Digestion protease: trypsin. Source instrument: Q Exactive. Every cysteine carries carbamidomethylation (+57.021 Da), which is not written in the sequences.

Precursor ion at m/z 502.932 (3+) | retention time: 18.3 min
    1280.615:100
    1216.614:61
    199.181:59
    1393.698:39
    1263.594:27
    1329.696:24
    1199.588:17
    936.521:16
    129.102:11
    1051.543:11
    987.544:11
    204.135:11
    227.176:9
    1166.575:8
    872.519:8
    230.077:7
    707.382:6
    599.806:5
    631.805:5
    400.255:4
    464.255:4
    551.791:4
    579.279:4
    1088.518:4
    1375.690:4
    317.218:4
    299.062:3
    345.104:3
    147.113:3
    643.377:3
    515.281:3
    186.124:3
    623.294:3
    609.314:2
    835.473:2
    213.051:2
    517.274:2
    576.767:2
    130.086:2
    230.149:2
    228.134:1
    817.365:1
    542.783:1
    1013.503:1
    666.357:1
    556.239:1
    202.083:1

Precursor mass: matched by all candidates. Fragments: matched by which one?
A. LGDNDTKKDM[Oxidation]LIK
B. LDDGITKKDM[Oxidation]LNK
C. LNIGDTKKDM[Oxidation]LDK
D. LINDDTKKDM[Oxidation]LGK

D: LINDDTKKDM[Oxidation]LGK. Matched b and y ions by option: 2 for A, 2 for B, 4 for C and 13 for D.

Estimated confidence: 99%
Peak assignments: [(129.102, "y_1-H2O"), (130.086, "y_1-NH3"), (147.113, "y_1"), (186.124, "y_2-H2O"), (199.181, "a_2"), (202.083, "int(ND-CO)"), (204.135, "y_2"), (227.176, "b_2"), (228.134, "int(IN)"), (230.077, "int(ND)"), (230.149, "int(TK)"), (317.218, "y_3"), (345.104, "int(NDD)"), (400.255, "y_4-CH4SO"), (464.255, "y_4"), (515.281, "y_5-CH4SO"), (517.274, "y_9-H2O++"), (579.279, "y_5"), (631.805, "y_11-H2O++"), (643.377, "y_6-CH4SO"), (707.382, "y_6"), (835.473, "y_7"), (872.519, "y_8-CH4SO"), (936.521, "y_8"), (987.544, "y_9-CH4SO"), (1051.543, "y_9"), (1166.575, "y_10"), (1216.614, "y_11-CH4SO"), (1263.594, "y_11-NH3"), (1280.615, "y_11"), (1329.696, "y_12-CH4SO"), (1375.690, "y_12-H2O"), (1393.698, "y_12")]